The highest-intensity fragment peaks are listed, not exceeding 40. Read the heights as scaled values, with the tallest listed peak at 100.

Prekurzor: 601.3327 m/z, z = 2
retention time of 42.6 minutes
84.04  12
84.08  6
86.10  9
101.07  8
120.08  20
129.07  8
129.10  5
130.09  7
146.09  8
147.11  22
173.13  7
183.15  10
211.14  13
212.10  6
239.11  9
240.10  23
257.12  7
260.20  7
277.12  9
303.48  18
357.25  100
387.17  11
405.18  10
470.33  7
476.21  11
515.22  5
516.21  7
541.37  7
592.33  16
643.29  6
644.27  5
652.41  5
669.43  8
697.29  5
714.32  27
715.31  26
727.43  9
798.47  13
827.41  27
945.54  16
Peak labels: 147.11 (y1 +K), 260.20 (y2 +L), 357.25 (y3 +P), 470.33 (y4 +I), 541.37 (y5 +A), 669.43 (y6 +Q), 798.47 (y7 +E), 945.54 (y8 +F), 257.12 (b2 +QQ), 129.10 (y1-18), 130.09 (y1-17), 652.41 (y6-17), 239.11 (b2-18), 240.10 (b2-17), 387.17 (b3-17), 515.22 (b4-18), 516.21 (b4-17), 643.29 (b5-18), 644.27 (b5-17), 714.32 (b6-18), 715.31 (b6-17), 827.41 (b7-18), 101.07 (a1), 592.33 (precursor-18(2+)), 183.15 (int(IP-28)), 211.14 (int(IP)), 277.12 (int(FE)), 405.18 (int(QFE)), 476.21 (int(FEQA)), 84.04 (imm. E-18), 84.08 (imm. K-17), 86.10 (imm. L/I), 120.08 (imm. F)
Peptide: QQFEQAIPLK (secure)
PTMs: none; Calculated mass: 1200.6503 Da; Intensity explained: 88%; Bond coverage: 8 of 9; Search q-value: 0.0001; Source protein: Proteasome subunit alpha type-3 (Prosalpha7, Q9V5C6); Residues: 101-110; Taxon: Drosophila melanogaster; Measured neutral mass: 1200.651 Da; Residues the ladder does not order: none

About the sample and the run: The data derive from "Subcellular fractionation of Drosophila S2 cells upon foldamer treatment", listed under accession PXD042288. Derived from Drosophila melanogaster. The sample: material: cultured cells; medium: Schneider's Drosophila medium; time: 48 h. The digesting enzyme was trypsin. Spectra from Q Exactive HF, fragmentation method HCD.